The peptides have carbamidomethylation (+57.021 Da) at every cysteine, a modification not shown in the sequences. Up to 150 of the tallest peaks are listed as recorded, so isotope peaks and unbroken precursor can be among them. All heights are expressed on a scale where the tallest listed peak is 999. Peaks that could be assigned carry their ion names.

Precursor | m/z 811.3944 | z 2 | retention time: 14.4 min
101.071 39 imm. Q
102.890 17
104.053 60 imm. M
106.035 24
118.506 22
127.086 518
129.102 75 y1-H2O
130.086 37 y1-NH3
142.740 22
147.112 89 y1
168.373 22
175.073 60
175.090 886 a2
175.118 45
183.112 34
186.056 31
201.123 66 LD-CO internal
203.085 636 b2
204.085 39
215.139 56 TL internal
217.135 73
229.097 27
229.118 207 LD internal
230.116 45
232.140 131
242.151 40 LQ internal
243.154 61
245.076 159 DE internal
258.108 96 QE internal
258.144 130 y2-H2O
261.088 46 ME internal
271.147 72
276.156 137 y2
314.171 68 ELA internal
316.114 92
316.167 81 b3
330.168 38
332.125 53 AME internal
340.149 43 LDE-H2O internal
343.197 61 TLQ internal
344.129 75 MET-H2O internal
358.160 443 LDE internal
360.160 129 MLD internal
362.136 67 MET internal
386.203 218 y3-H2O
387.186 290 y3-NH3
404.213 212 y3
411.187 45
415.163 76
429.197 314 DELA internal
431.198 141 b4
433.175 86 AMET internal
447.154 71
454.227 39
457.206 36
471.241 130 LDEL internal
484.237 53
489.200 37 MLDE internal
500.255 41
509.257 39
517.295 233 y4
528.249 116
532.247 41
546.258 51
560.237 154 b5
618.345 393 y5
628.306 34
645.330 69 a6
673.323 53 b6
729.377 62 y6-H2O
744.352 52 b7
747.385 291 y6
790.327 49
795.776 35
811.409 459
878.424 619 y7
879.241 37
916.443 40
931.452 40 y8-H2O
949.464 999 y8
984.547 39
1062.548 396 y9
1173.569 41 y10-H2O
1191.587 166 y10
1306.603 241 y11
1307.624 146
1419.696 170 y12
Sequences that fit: {"AMLDELAMETLQEK": "near certain, 99%"}
Elemental formula: C68H116N16O25S2 | Calculated monoisotopic mass: 1620.7739 Da | Share of listed intensity explained: 77% | Precursor neutral mass: 1620.774 Da

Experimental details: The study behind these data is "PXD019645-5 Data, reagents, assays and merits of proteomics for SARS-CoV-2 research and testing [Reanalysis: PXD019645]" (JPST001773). Proteins were digested with trypsin. Which instrument? Orbitrap Fusion Lumos.